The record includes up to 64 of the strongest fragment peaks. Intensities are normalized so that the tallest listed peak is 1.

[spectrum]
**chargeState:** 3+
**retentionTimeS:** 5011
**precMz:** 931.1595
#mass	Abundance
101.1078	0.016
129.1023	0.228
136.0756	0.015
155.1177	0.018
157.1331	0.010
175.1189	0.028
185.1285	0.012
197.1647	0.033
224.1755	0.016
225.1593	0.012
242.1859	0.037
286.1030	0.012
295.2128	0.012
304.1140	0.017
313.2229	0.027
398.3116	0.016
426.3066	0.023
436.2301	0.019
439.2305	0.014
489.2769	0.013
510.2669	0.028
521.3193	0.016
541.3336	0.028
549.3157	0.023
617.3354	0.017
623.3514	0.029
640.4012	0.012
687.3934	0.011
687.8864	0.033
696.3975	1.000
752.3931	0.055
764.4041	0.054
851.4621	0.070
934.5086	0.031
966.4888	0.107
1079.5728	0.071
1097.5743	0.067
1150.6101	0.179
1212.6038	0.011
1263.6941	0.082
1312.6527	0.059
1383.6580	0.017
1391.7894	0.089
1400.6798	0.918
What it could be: {"HLREYQDLLNVKMALDVEIATYR isolated at M+1": "fairly confident, 90%"}
Modified residues: none | Share of listed intensity explained: 17% | Bonds covered: 9 of 22 | Protein match: Desmin (DES, P17661) | Measured neutral mass: 2790.457 Da (M+1 peak) | Residues the ladder does not order: H1-M13, T21-Y22
Peak identities: 175.12 y1; 439.23 y3; 510.27 y4; 623.35 y5; 752.39 y6; 851.46 y7; 966.49 y8; 1079.57 y9; 1150.61 y10; 101.11 immonium K; 136.08 immonium Y

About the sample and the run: organism=Homo sapiens. Conditions of this sample: material: saliva; clinical group: healthy; fraction: 8. Digested with trypsin. How were the ions fragmented? By HCD.